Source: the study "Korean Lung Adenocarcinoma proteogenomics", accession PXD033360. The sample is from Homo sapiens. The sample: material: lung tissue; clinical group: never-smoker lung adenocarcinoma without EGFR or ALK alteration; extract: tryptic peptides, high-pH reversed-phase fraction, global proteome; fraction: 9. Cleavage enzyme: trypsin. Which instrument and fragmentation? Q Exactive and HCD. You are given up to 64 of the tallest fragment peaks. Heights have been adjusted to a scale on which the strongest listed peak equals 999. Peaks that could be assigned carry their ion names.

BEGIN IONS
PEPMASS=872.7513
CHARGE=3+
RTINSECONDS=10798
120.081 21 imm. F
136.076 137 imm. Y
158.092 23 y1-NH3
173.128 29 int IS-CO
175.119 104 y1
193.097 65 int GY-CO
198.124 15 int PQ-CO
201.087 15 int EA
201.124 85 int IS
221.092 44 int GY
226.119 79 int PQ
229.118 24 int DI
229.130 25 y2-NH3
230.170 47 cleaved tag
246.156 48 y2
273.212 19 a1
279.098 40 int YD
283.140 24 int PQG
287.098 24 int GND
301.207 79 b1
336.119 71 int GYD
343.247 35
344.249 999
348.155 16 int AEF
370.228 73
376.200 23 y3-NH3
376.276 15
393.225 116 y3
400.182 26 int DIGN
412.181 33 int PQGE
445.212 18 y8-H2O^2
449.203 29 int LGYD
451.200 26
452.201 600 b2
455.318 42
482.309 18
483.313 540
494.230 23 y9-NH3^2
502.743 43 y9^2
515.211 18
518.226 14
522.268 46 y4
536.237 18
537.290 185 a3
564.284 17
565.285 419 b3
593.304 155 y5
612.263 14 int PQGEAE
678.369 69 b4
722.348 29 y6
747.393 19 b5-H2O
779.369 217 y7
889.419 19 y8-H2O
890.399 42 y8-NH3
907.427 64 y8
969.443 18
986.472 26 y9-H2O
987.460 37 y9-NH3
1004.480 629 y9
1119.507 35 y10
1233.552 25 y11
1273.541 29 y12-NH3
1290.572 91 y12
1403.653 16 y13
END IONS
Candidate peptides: {"[TMT6plex]-AC[Trioxidation]LISLGYDIGNDPQGEAEFAR": "90%"}
Formula: C109[13C]4H175N28[15N]O40S
Precursor error: -2.1 ppm
Bond coverage: 17 of 21
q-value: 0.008
Neutral mass: 2615.232 Da
Stretches of unproven order: S5-D9